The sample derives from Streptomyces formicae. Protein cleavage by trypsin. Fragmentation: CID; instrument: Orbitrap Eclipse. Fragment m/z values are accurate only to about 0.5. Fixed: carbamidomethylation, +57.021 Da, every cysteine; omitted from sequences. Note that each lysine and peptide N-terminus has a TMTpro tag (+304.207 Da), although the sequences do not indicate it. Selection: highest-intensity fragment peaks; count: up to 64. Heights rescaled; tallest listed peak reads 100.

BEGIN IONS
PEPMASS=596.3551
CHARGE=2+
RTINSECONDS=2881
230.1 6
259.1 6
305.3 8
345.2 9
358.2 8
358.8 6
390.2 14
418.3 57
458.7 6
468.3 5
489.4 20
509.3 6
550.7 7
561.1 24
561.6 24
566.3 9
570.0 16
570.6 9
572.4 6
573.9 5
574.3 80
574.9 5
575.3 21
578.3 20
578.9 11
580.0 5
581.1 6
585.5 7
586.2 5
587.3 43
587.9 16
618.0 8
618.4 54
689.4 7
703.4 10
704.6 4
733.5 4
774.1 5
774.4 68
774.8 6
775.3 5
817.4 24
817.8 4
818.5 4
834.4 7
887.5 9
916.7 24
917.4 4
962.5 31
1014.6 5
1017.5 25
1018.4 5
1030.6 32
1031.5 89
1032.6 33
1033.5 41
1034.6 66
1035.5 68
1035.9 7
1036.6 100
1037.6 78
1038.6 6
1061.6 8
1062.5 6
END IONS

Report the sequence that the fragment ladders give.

Precursor (2+) at m/z 596.3551: neutral mass 1190.696 Da.

y series | from C-terminus | start H2O + H+ (19.018):
y(n) 574.3: +555.3 = a gap, left open
y(n) 703.4: +129.1 = E
y(n) 774.4: +71.0 = A
Remaining mass between the last y ion and MH+: 417.3 = L/I with the terminal +304.21

Stepping through the b ions from the N-terminus, beginning from a proton (1.007):
b1 418.3: +417.3 = L/I with the terminal +304.21
b2 489.4: +71.1 = A
b3 618.4: +129.0 = E
b4 689.4: +71.0 = A
b5 817.4: +128.0 = Q
b6 916.7: +99.3 = V
b7 1017.5: +100.8 = T
From the last b ion to the whole peptide (MH+, less water): 156.2 = R

The peptide comes out as IAEAQVTR, calculated mass 1190.694 Da. The ladders do not distinguish L from I.

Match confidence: almost certain, 99%
Labelled peaks: y2-NH3 259.1, y3-NH3 358.2, a1 390.2, b1 418.3, b2 489.4, y5 574.3, prec-H2O^2+ 587.3, b3 618.4, b4 689.4, y6 703.4, y7 774.4, b5 817.4, b6 916.7, b7 1017.5, b7 iso1 1018.4